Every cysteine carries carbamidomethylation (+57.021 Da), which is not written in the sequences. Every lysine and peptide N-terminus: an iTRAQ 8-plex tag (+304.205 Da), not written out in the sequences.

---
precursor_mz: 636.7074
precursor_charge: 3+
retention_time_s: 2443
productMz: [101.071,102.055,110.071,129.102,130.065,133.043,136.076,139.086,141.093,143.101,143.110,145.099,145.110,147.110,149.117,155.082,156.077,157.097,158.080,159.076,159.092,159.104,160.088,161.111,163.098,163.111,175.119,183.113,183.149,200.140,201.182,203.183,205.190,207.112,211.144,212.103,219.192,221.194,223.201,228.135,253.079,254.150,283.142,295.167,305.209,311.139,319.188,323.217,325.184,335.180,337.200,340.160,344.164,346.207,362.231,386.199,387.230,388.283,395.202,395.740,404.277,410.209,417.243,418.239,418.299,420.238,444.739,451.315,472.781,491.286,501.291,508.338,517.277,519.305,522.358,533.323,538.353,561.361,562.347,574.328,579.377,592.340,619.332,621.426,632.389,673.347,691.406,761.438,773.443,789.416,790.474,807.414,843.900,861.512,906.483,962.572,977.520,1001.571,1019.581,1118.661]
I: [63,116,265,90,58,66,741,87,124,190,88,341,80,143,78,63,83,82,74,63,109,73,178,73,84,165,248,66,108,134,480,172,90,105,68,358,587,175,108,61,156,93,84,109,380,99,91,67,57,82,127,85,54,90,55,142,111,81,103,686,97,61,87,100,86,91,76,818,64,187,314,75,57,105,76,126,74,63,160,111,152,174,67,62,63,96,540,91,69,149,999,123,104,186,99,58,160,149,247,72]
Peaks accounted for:
451.315,y(1)
579.377,y(2)
395.740,y(4)^2+
491.286,b(1)
592.340,b(2)
691.406,b(3)
790.474,b(4)
861.512,b(5)
962.572,b(6)
1019.581,b(7)
1118.661,b(8)
562.347,y(2)-NH3
773.443,y(4)-NH3
387.230,y(4)-NH3^2+
574.328,b(2)-H2O
1001.571,b(7)-H2O
254.150,int(GVP)
340.160,int(PNQ)
101.071,Q immonium
159.092,W immonium
Suggested sequence: WTVVATGVPNQK [0.99]
Calculated monoisotopic mass: 1907.1090 Da
Mass error: -4.5 ppm
Explained intensity: 33%
Protein match: Vitellogenin domain-containing protein (C7M84_007465, A0A423TC99)
Protein positions: 2793-2804
Taxon: Penaeus vannamei

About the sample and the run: Organism(s): Penaeus vannamei. The sample: material: hepatopancreas; treatment: white spot syndrome virus infection; time: 12 h post infection. Digestion enzyme: trypsin. Acquisition was done on Q Exactive HF.